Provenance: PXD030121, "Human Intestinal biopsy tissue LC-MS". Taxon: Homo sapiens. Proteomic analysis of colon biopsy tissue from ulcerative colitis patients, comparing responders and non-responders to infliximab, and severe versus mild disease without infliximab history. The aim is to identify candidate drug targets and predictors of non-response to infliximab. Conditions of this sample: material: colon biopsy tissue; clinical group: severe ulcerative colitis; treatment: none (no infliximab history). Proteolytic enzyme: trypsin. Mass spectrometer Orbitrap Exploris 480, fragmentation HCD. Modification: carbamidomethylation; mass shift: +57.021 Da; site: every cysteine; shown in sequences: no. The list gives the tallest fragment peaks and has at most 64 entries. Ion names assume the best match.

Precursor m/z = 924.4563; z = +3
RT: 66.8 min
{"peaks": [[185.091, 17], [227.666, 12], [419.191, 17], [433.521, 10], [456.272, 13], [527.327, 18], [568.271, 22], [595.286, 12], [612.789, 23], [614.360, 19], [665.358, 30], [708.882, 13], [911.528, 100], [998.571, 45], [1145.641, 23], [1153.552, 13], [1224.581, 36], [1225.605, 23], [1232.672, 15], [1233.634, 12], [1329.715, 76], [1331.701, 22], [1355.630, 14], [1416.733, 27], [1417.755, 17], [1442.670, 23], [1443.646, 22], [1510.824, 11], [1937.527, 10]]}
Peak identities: 527.327: y_5 | 614.360: y_6 +S | 911.528: y_9 +PSL | 456.272: y_9++ | 998.571: y_10 +S | 1145.641: y_11 +F | 1232.672: y_12 +S | 1329.715: y_13 +P | 665.358: y_13++ | 1416.733: y_14 +S | 708.882: y_14++ | 185.091: b_2 +SP | 1153.552: b_12 | 1224.581: b_13 +A | 612.789: b_13++ | 1355.630: b_14 +M | 1442.670: b_15 +S | 568.271: b_12-H2O++ | 419.191: SPSF internal
Proposed peptides:
  SPISHEGSLSSAAMSPSFSPSLSPLAAR (confidence 90%)
Precursor mass error: -4.5 ppm
Matched intensity: 78%
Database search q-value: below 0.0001
Protein: Protocadherin-16 (DCHS1, Q96JQ0)
Order not shown by the fragments: S1-P2, I3-A12, P20-L22, P24-R28